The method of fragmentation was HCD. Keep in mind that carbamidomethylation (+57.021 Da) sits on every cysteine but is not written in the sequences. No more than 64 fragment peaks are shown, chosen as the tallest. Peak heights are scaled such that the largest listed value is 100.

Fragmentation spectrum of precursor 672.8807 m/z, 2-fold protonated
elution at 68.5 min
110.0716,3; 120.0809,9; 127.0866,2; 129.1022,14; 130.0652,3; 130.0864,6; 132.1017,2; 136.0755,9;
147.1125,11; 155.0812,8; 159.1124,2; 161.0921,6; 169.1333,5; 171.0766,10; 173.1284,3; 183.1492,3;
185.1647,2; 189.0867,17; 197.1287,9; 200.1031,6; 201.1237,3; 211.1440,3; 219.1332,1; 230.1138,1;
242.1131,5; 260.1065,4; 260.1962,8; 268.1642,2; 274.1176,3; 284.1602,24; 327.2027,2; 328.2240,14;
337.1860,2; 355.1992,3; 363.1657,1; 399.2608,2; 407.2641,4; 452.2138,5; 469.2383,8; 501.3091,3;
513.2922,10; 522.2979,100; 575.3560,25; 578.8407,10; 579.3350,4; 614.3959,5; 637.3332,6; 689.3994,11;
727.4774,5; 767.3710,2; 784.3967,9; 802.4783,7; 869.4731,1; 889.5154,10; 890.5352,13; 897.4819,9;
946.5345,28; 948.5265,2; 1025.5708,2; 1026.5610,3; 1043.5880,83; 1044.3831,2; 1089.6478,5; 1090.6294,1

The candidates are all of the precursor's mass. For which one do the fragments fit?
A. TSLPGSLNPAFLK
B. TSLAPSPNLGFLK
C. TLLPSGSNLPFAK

Answer: A (TSLPGSLNPAFLK). Count of matched b and y ions: 12 for A, 7 for B and 4 for C.

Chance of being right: 0.99
Annotated peaks:
m/z 147.1125: y1
m/z 260.1962: y2
m/z 407.2641: y3
m/z 575.3560: y5
m/z 689.3994: y6
m/z 802.4783: y7
m/z 889.5154: y8
m/z 946.5345: y9
m/z 1043.5880: y10
m/z 522.2979: y10(2+)
m/z 578.8407: y11(2+)
m/z 189.0867: b2
m/z 129.1022: y1-H2O
m/z 130.0864: y1-NH3
m/z 1025.5708: y10-H2O
m/z 1026.5610: y10-NH3
m/z 513.2922: y10-H2O(2+)
m/z 171.0766: b2-H2O
m/z 284.1602: b3-H2O
m/z 161.0921: a2
m/z 127.0866: int PG-CO
m/z 155.0812: int PG
m/z 173.1284: int SL-CO
m/z 183.1492: int LP-CO
m/z 201.1237: int SL
m/z 211.1440: int LP
m/z 242.1131: int PGS
m/z 268.1642: int LPG
m/z 355.1992: int SLPG
m/z 469.2383: int PGSLN
m/z 120.0809: immonium F